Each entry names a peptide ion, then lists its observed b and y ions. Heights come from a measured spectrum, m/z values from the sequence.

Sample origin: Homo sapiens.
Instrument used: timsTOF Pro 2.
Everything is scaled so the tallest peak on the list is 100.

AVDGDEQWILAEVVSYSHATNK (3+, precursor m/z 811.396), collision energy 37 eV
(1305.643,100) "y12"
(1426.685,84) "b13"
(709.867,75) "y13++"
(433.241,70) "y4"
(820.395,64) "y7"
(653.325,61) "y12++"
(1127.537,60) "b10"
(657.331,59) "y6"
(715.289,58) "b7"
(923.478,58) "y16++"
(766.409,55) "y14++"
(1131.537,52) "y20++"
(458.188,42) "b5"
(1074.024,40) "y19++"
(901.369,39) "b8"
(1327.616,38) "b12"
(286.140,37) "b3"
(907.427,37) "y8"
(570.299,36) "y5"
(1531.812,36) "y14"
(1105.564,36) "y10"
(988.000,33) "y17++"
(1045.513,31) "y18++"
(1006.495,16) "y9"
(553.285,15) "y10++"
(1234.606,9) "y11"
(1418.727,8) "y13"

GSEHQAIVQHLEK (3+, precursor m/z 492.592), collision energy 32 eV
(526.298,100) "y4"
(753.425,96) "y6"
(389.239,79) "y3"
(601.836,76) "y10++"
(362.175,72) "b7++"
(610.258,46) "b6"
(937.547,45) "y8"
(866.509,42) "y7"
(723.342,35) "b7"
(822.410,31) "b8"
(539.221,28) "b5"
(654.357,26) "y5"

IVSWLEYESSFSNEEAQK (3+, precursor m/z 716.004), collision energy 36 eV
(805.369,100) "y7"
(718.337,35) "y6"
(728.398,31) "b6"
(476.722,24) "y8++"
(346.208,21) "y3"
(213.160,16) "b2"
(1126.501,15) "y10"
(604.294,13) "y5"
(403.188,13) "y7++"
(475.251,11) "y4"
(923.910,10) "y15++"
(486.271,10) "b4"
(300.192,9) "b3"
(1418.607,9) "y12"
(1255.544,9) "y11"
(275.171,8) "y2"
(830.870,8) "y14++"
(1039.469,8) "y9"
(967.426,7) "y16++"
(891.461,7) "b7"
(709.807,6) "y12++"
(1107.536,6) "b9"
(1194.568,4) "b10"
(1547.650,4) "y13"
(952.437,3) "y8"
(599.355,3) "b5"
(1020.504,3) "b8"

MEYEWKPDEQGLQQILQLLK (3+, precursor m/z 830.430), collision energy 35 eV
(577.369,100) "y10++"
(501.340,95) "y4"
(548.858,84) "y9++"
(811.959,76) "y14++"
(876.007,75) "y15++"
(753.832,73) "b12++"
(697.290,71) "b11++"
(1033.568,70) "y17++"
(261.090,62) "b2"
(373.281,60) "y3"
(739.276,60) "b5"
(855.566,56) "y7"
(881.891,55) "b14++"
(727.508,52) "y6"
(1336.551,48) "b10"
(1115.099,46) "y18++"
(983.625,45) "y8"
(1179.621,44) "y19++"
(614.424,38) "y5"
(969.046,37) "y16++"
(1115.546,35) "b18++"
(1079.450,33) "b8"
(1153.730,32) "y10"
(817.861,32) "b13++"
(553.196,23) "b4"
(867.371,17) "b6"
(424.154,9) "b3"